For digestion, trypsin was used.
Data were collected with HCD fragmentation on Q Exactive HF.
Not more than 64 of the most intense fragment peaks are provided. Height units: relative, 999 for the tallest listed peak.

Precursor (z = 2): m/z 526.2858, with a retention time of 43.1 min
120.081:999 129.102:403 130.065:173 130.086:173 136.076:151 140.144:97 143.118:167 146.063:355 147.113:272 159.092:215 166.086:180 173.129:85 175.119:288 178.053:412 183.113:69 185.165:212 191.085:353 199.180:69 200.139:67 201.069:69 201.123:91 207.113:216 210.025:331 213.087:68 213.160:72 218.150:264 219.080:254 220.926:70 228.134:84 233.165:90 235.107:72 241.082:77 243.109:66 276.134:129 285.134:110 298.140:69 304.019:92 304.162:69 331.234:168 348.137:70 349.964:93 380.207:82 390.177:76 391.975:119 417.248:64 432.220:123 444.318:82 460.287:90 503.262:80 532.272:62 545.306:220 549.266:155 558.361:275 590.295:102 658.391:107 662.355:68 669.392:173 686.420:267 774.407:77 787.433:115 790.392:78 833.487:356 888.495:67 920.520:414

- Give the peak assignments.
  120.081: imm. F, 920.520: y8, 129.102: y1-H2O, 833.487: y7, 191.085: a2, 558.361: y5, 147.113: y1, 686.420: y6, 218.150: y2, 219.080: b2, 207.113: int. SF-CO, 130.086: y1-NH3, 669.392: y6-NH3, 331.234: y3, 276.134: int. FQ, 201.123: y2-NH3, 228.134: int. NL, 444.318: y4, 503.262: int. FQNL, 390.177: int. FQN, 235.107: int. SF, 348.137: b3-H2O, 201.069: b2-H2O, 200.139: y2-H2O, 243.109: int. QN, 417.248: y7 2+

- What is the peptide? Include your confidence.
  - MSFQNLLAK | very strong, 99%

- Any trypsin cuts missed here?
  None present.

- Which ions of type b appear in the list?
  b2.